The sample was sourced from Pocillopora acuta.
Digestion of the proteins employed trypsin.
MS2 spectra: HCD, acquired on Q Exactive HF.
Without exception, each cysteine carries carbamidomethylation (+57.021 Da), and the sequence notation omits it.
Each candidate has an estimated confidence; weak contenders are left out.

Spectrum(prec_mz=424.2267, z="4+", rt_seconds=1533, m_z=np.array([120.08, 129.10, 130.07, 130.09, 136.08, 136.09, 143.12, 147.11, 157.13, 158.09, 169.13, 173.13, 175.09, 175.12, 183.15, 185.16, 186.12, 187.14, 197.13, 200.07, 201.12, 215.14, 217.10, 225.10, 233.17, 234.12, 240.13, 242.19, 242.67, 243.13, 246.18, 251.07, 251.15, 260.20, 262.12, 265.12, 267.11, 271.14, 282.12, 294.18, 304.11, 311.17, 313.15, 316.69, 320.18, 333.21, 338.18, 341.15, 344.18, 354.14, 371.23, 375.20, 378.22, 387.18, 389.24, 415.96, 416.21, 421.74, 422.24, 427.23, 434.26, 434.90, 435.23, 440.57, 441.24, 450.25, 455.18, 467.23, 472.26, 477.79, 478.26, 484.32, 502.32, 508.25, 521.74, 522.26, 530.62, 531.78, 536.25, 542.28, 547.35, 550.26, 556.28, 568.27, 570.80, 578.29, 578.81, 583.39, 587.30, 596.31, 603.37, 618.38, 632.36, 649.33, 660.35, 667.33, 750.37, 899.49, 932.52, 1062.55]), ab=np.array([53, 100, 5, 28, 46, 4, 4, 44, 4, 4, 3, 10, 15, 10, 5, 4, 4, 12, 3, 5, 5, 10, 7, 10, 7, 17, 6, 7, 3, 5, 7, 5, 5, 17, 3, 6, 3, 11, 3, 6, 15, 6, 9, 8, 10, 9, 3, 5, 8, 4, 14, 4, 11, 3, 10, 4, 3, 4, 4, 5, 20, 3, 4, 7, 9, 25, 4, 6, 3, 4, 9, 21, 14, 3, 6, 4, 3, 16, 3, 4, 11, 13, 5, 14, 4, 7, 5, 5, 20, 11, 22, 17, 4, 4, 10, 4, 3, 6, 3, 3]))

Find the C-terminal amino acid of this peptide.
Lysine, written K.

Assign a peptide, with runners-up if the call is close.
{"NFLKEYGSHAITSVK": 0.99}

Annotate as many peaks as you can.
- y1-H2O, 129.10
- imm(F), 120.08
- imm(Y), 136.08
- y1, 147.11
- y1-NH3, 130.09
- y9²⁺, 450.25
- y4, 434.26
- y11-H2O²⁺, 587.30
- a2, 234.12
- y6, 618.38
- y10²⁺, 531.78
- internal LKE, 371.23
- y5, 547.35
- y7²⁺, 378.22
- y11²⁺, 596.31
- y12²⁺, 660.35
- y9-H2O²⁺, 441.24
- y3, 333.21
- y13³⁺, 478.26
- y12³⁺, 440.57
- y2, 246.18
- y9, 899.49
- y8²⁺ iso1, 422.24
- b3, 375.20
- y8²⁺, 421.74
- internal GSH, 282.12
- y10, 1062.55
- b2, 262.12

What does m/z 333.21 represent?
The annotation at m/z 333.21 is y3, which stands for the last 3 residues (SVK), charge 1+.

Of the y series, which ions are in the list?
y1, y2, y3, y4, y5, y6, y7, y8, y9, y10, y11, y12 and y13.

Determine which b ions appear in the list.
b2 and b3.